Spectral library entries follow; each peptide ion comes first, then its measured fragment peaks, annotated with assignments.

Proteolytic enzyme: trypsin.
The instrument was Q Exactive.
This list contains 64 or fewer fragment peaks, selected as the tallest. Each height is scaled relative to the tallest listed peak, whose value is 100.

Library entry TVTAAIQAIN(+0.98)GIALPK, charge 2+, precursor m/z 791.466
136.076	91	?
143.118	35	?
147.113	40	y(1)+
157.134	34	?
171.113	59	?
173.092	42	?
173.128	73	a(2)+
175.119	98	?
183.149	60	?
197.128	34	?
201.123	100	b(2)+
211.144	37	?
214.115	52	?
214.128	57	?
215.139	40	?
227.102	27	?
229.118	47	?
243.134	29	?
244.128	35	TAA internal
244.165	76	y(2)+
300.155	26	AIN(+0.98) internal
302.171	10	b(3)+
302.774	12	?
303.177	10	?
326.172	36	?
327.167	24	?
343.197	10	VTAA internal
355.197	41	b(4)-H2O+
357.176	11	AIN(+0.98)G internal
357.249	12	y(3)+
408.224	12	?
414.199	7	?
422.239	7	?
426.235	52	b(5)-H2O+
428.285	10	y(4)+
439.256	8	?
444.246	21	b(5)+
468.245	8	?
470.260	10	?
495.164	9	?
539.317	18	b(6)-H2O+
541.299	20	?
577.276	11	?
598.391	21	y(6)+
669.355	10	?
690.356	9	?
713.418	24	y(7)+
757.396	7	?
771.354	7	?
782.441	10	?
826.503	26	y(8)+
858.453	28	?
859.457	32	?
897.545	41	y(9)+
972.551	8	?
1002.516	7	?
1008.569	31	y(10)-NH3+
1025.597	48	y(10)+
1079.571	7	?
1087.568	26	?
1092.518	8	?
1138.678	29	y(11)+
1209.718	12	y(12)+
1297.700	18	?
ID confidence: 0.99